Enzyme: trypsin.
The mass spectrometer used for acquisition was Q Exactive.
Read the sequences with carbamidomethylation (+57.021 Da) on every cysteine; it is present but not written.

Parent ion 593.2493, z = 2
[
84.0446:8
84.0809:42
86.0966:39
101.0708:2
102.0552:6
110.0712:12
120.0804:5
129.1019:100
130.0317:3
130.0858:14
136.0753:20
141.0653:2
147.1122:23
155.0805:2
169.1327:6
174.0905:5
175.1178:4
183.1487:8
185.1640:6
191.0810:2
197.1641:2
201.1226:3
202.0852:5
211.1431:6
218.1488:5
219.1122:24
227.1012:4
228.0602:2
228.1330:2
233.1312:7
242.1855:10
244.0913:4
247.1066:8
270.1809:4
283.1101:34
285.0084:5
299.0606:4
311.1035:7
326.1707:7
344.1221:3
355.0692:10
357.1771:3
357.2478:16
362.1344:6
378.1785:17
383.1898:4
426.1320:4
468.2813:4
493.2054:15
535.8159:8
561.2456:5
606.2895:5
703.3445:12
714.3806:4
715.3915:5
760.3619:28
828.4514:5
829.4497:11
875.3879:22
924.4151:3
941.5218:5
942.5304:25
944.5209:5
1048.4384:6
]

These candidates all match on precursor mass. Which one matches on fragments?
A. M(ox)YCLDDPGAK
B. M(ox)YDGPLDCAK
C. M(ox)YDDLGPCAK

M(ox)YDGPLDCAK, choice B. The number of matched b and y ions is 4 for A, 10 for B and 7 for C.

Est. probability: 99%
Fragment annotation: {"K-NH3 immonium": 84.0809, "L/I immonium": 86.0966, "y1-H2O": 129.1019, "y1-NH3": 130.0858, "Y immonium": 136.0753, "y1": 147.1122, "y2-NH3": 201.1226, "y2": 218.1488, "b2-CH4SO": 247.1066, "a2": 283.1101, "b2": 311.1035, "internal-PLD": 326.1707, "b3-CH4SO": 362.1344, "y3": 378.1785, "internal-DGPL": 383.1898, "b3": 426.1320, "y4": 493.2054, "precursor-CH4SO(2+)": 561.2456, "y5": 606.2895, "y6": 703.3445, "y7": 760.3619, "y8": 875.3879}